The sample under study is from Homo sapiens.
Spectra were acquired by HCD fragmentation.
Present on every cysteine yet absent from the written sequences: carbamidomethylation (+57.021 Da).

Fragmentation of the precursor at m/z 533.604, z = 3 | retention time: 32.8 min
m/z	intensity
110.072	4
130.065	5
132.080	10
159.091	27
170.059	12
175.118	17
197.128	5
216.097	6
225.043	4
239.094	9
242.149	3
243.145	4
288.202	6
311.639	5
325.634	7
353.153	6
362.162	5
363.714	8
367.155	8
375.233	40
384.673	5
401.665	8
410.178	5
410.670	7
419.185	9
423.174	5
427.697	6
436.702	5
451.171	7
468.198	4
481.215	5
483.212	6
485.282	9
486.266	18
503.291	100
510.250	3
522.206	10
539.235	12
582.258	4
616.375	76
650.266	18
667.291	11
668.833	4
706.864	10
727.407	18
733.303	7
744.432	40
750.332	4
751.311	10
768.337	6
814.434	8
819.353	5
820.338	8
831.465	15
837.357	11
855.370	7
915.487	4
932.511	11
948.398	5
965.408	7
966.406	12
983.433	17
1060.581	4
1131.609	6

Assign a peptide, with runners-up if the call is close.
WGSHAQTSQIQSIR, probability 99%

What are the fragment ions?
175.118 [y1]; 288.202 [y2]; 375.233 [y3]; 503.291 [y4]; 616.375 [y5]; 744.432 [y6]; 831.465 [y7]; 932.511 [y8]; 1131.609 [y10]; 706.864 [y13++]; 468.198 [b4]; 539.235 [b5]; 667.291 [b6]; 768.337 [b7]; 384.673 [b7++]; 855.370 [b8]; 983.433 [b9]; 485.282 [y4-H2O]; 486.266 [y4-NH3]; 243.145 [y4-H2O++]; 727.407 [y6-NH3]; 363.714 [y6-H2O++]; 814.434 [y7-NH3]; 915.487 [y8-NH3]; 650.266 [b6-NH3]; 325.634 [b6-NH3++]; 750.332 [b7-H2O]; 751.311 [b7-NH3]; 837.357 [b8-H2O]; 419.185 [b8-H2O++]; 966.406 [b9-NH3]; 483.212 [b9-H2O++]; 216.097 [internal-SQ]; 242.149 [internal-QI]; 353.153 [internal-GSHA]; 110.072 [immonium H]; 159.091 [immonium W]